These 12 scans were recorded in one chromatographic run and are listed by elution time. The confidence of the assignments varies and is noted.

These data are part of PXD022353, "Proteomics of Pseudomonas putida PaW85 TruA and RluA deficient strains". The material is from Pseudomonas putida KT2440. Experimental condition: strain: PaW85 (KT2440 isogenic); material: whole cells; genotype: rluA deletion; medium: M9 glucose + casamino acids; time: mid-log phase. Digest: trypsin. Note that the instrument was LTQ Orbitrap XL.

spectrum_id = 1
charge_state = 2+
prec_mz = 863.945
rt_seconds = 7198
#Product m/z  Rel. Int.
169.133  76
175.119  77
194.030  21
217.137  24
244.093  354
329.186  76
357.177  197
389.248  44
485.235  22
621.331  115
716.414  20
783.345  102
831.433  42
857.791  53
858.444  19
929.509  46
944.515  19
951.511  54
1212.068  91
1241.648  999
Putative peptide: GDALQPSQGEGVELVAR isolated at M+1
Est. probability: 0.90
Ion assignments:
m/z 1241.648: y12
m/z 244.093: b3
m/z 357.177: b4
m/z 621.331: y12++
m/z 175.119: y1
m/z 929.509: y9
m/z 485.235: b5

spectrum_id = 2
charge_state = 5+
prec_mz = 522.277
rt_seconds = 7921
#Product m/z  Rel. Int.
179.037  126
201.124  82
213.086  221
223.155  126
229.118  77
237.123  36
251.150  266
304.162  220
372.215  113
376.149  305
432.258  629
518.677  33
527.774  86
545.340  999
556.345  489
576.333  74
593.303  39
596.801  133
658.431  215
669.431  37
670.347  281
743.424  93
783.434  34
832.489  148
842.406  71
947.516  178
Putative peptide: HLEVNPHLNHTYVEQHLLGISR isolated at M+1
Est. probability: 0.90
Ion assignments:
m/z 545.340: y5
m/z 432.258: y4
m/z 251.150: b2
m/z 658.431: y6
m/z 223.155: a2
m/z 527.774: b9++
m/z 201.124: internal IS
m/z 229.118: internal EV
m/z 576.333: y10++
m/z 842.406: b14++
m/z 593.303: b5
m/z 518.677: precursor-NH3^5

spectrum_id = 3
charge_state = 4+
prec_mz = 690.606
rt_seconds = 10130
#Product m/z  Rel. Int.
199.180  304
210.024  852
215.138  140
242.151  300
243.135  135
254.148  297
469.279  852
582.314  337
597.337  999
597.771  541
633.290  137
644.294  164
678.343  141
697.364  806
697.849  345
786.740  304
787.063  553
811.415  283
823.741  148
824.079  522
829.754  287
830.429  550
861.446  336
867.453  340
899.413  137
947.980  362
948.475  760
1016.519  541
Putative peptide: GTLELNVHSSVEVTEESGELRFVAR isolated at M+1
Est. probability: 0.90
Ion assignments:
m/z 697.364: y12++
m/z 948.475: y17++ iso1
m/z 1016.519: y18++
m/z 947.980: y17++
m/z 867.453: y23+++
m/z 582.314: y10++
m/z 786.740: y21+++
m/z 254.148: b3-H2O
m/z 829.754: y22+++
m/z 811.415: y14++

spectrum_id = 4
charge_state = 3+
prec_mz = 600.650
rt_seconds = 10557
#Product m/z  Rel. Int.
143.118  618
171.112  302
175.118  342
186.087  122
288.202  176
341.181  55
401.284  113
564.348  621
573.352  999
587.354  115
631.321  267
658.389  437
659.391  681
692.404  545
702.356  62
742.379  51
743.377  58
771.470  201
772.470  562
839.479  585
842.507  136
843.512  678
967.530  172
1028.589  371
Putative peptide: NKMTGVAEQFQYILR isolated at M+2
Est. probability: 0.99
Ion assignments:
m/z 564.348: y4
m/z 839.479: y6
m/z 692.404: y5
m/z 175.118: y1
m/z 631.321: b6
m/z 288.202: y2
m/z 967.530: y7
m/z 401.284: y3
m/z 702.356: b7

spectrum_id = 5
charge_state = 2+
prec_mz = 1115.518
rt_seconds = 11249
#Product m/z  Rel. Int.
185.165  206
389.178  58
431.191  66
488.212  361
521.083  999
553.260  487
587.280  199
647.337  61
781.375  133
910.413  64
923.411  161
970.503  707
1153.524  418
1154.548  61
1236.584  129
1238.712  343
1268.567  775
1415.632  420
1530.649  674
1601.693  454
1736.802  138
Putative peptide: VIDGPFADFN[Deamidated]GSVEEVNYEK
Est. probability: 0.90
Ion assignments:
m/z 1268.567: y11
m/z 1530.649: y13
m/z 553.260: y4
m/z 1601.693: y14
m/z 1415.632: y12
m/z 1153.524: y10
m/z 185.165: a2
m/z 923.411: y16++
m/z 781.375: y6
m/z 431.191: internal PFAD
m/z 910.413: y7

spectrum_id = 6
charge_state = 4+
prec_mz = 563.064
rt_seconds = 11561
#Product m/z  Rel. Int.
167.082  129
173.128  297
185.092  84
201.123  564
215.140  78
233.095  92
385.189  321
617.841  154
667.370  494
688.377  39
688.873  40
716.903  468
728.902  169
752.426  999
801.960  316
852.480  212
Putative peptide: EMGILTVAVVTRPFPFEGRK isolated at M+2
Est. probability: 0.90
Ion assignments:
m/z 752.426: y13++
m/z 201.123: internal TV
m/z 667.370: y11++
m/z 716.903: y12++
m/z 801.960: y14++
m/z 173.128: internal TV-CO
m/z 852.480: y15++
m/z 617.841: y10++
m/z 233.095: a2
m/z 215.140: internal LT

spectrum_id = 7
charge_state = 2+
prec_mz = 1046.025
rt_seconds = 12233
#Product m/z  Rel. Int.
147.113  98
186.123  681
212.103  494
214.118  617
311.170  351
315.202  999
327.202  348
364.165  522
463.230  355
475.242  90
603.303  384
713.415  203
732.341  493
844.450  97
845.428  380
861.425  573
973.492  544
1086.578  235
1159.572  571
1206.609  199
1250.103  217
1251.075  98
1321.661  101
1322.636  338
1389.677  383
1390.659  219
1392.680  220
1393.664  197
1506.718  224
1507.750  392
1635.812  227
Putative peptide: NVLQQNADFTLIEGAGGWR isolated at M+2
Est. probability: 0.85
Other candidates: NVLQ[Deamidated]QNADFTLIEGAGGWR isolated at M+1 0.05; NVLQQ[Deamidated]NADFTLIEGAGGWR isolated at M+1 0.05
A deamidated peptide is hard to tell from a heavier isotope of the unmodified one.
Ion assignments under the best match:
m/z 186.123: a2
m/z 214.118: b2
m/z 732.341: y7
m/z 603.303: y6
m/z 845.428: y8
m/z 327.202: b3
m/z 1506.718: y14
m/z 1392.680: y13
m/z 1206.609: y11
m/z 1321.661: y12
m/z 475.242: y4

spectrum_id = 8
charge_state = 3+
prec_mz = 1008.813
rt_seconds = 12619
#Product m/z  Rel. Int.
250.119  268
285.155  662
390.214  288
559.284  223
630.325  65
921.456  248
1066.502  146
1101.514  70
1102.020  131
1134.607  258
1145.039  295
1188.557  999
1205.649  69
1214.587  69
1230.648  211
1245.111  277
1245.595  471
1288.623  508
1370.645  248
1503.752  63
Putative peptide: GINYSISSAC[Carbamidomethyl]ATSAHC[Carbamidomethyl]IGTALEQIQWGK isolated at M+1
Est. probability: 0.90
Ion assignments:
m/z 1188.557: y22++
m/z 285.155: b3
m/z 1288.623: y24++
m/z 1145.039: y21++
m/z 390.214: y3
m/z 1245.111: y23++
m/z 1230.648: y11
m/z 1102.020: y20++ iso1
m/z 1101.514: y20++
m/z 630.325: b6-H2O
m/z 1503.752: y13

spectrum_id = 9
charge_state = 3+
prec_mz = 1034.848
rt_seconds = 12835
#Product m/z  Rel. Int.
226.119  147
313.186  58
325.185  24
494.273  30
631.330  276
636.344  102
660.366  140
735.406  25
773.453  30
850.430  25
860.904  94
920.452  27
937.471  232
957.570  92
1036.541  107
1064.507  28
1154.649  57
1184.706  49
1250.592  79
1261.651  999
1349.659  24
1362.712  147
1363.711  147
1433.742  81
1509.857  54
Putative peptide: M[Oxidation]PGYVSTLASGWVDGKATPEVSDVAAGYVR isolated at M+3
Est. probability: 0.50
Other candidates: none of these 0.50
Ion assignments:
m/z 937.471: y9
m/z 1363.711: y13
m/z 1036.541: y10
m/z 636.344: y6
m/z 494.273: y4
m/z 920.452: y9-NH3
m/z 735.406: y7
m/z 850.430: y8

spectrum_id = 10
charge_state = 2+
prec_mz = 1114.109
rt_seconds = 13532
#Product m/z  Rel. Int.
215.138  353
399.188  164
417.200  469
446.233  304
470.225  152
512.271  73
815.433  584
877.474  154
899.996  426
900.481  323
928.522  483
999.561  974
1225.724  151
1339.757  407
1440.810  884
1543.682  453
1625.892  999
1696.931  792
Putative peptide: TISDIAGQTNLLALNAAIEAAR isolated at M+1
Est. probability: 0.99
Ion assignments:
m/z 1625.892: y16
m/z 999.561: y10
m/z 1440.810: y14
m/z 1696.931: y17
m/z 815.433: y8
m/z 928.522: y9
m/z 417.200: b4
m/z 1339.757: y13
m/z 215.138: b2
m/z 446.233: y4
m/z 399.188: b4-H2O
m/z 1225.724: y12
m/z 512.271: b5-H2O

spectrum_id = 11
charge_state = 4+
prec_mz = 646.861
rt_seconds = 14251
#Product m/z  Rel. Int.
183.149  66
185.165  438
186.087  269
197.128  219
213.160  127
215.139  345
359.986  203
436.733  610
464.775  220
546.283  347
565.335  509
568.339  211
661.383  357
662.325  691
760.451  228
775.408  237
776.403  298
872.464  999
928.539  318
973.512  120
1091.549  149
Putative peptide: VIGQVAIANFANLQGLTPIGGTNWK isolated at M+2
Est. probability: 0.85
Other candidates: none of these 0.15
Ion assignments:
m/z 872.464: y8
m/z 662.325: y6
m/z 436.733: y8++
m/z 185.165: a2
m/z 215.139: internal LT
m/z 186.087: internal GQ
m/z 775.408: y7
m/z 197.128: internal LT-H2O
m/z 568.339: b6
m/z 213.160: b2
m/z 973.512: y9

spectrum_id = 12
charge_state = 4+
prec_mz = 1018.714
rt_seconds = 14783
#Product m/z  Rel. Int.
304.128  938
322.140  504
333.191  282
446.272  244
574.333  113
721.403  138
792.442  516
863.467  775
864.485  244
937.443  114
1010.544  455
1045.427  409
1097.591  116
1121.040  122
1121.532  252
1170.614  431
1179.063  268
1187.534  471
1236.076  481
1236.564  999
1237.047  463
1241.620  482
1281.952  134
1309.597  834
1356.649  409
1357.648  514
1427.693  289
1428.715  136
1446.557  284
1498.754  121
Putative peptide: GGHDLTGYEDGTENPTDEEAVQAAIAADGSSFAAFQLWK isolated at M+3
Est. probability: 0.80
Other candidates: GGHDLTGYEDGTENPTDEEAVQ[Deamidated]AAIAADGSSFAAFQLWK isolated at M+2 0.05; GGHDLTGYEDGTEN[Deamidated]PTDEEAVQAAIAADGSSFAAFQLWK isolated at M+2 0.05
A deamidated peptide is hard to tell from a heavier isotope of the unmodified one.
Ion assignments under the best match:
m/z 304.128: internal TGY-H2O
m/z 863.467: y7
m/z 792.442: y6
m/z 1357.648: y12 iso1
m/z 322.140: internal TGY
m/z 1241.620: y11
m/z 1010.544: y8
m/z 1045.427: b10
m/z 1356.649: y12
m/z 1427.693: y13
m/z 1446.557: b14
m/z 333.191: y2
m/z 446.272: y3
m/z 721.403: y5
m/z 1498.754: y14
m/z 1097.591: y9
m/z 574.333: y4